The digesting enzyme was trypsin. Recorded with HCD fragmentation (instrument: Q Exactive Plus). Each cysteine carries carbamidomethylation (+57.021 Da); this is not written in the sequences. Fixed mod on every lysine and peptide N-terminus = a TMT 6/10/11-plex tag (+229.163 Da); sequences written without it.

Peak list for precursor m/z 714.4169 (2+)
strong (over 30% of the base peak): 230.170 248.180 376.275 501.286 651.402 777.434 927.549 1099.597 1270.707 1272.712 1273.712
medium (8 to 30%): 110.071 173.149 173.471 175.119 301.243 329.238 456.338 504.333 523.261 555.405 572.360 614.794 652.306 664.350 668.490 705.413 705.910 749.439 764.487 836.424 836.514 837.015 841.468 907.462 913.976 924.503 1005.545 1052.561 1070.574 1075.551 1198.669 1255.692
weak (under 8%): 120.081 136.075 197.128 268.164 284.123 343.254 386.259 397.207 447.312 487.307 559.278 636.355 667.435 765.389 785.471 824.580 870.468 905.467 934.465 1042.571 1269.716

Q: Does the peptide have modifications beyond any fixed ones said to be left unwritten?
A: No, none to report.

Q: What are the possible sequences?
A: VGDYLFQK
Posterior probability: 99%

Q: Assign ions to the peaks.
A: 376.275 = y1 +K | 504.333 = y2 +Q | 651.402 = y3 +F | 764.487 = y4 +L | 927.549 = y5 +Y | 1042.571 = y6 +D | 1099.597 = y7 +G | 329.238 = b1 +V | 386.259 = b2 +G | 501.286 = b3 +D | 664.350 = b4 +Y | 777.434 = b5 +L | 924.503 = b6 +F | 1052.561 = b7 +Q | 487.307 = y2-NH3 | 301.243 = a1 | 636.355 = a4 | 749.439 = a5 | 705.413 = precursor-H2O²⁺ | 705.910 = precursor-NH3²⁺ | 120.081 = F immonium | 136.075 = Y immonium | 230.170 = cleaved tag

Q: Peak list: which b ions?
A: b1, b2, b3, b4, b5, b6 and b7.